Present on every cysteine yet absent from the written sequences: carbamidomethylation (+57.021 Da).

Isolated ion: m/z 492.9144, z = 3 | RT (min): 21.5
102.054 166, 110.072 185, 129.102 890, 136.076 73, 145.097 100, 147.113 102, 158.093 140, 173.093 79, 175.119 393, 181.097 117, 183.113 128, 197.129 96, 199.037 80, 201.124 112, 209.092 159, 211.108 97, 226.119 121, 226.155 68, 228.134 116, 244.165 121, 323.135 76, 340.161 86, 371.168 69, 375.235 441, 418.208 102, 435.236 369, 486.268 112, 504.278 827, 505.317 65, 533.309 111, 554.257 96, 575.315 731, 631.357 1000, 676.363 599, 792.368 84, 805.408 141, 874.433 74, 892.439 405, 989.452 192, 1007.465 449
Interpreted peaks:
102.05 → E immonium
145.10 → internal-TA-CO
158.09 → y1-NH3
173.09 → internal-TA
175.12 → y1
183.11 → internal-SI-H2O
201.12 → internal-SI
211.11 → b2-NH3
228.13 → b2
375.24 → y3
486.27 → y4-H2O
504.28 → y4
575.32 → y5
676.36 → y6
805.41 → y7
874.43 → y8-H2O
892.44 → y8
989.45 → y9-H2O
1007.47 → y9
Top candidate: LNNKDSETAESIR
ID confidence: 99%
Alternative assignments: none close
Modified residues: none
Mass error: -0.2 ppm
Cleavages seen: 9 of 12
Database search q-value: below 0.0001
Source protein: Putative heat shock protein 70 (Hsp70) (A0A3Q0KK62)
Residues: 599-611
Organism: Schistosoma mansoni

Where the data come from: The specimen is from Schistosoma mansoni. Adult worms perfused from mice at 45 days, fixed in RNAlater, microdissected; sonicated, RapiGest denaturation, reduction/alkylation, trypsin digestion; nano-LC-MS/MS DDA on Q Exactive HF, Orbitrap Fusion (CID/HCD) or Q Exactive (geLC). Conditions of this sample: material: esophageal fragment; time: adult, 45 days after mouse infection. The peptides come from proteins digested with trypsin.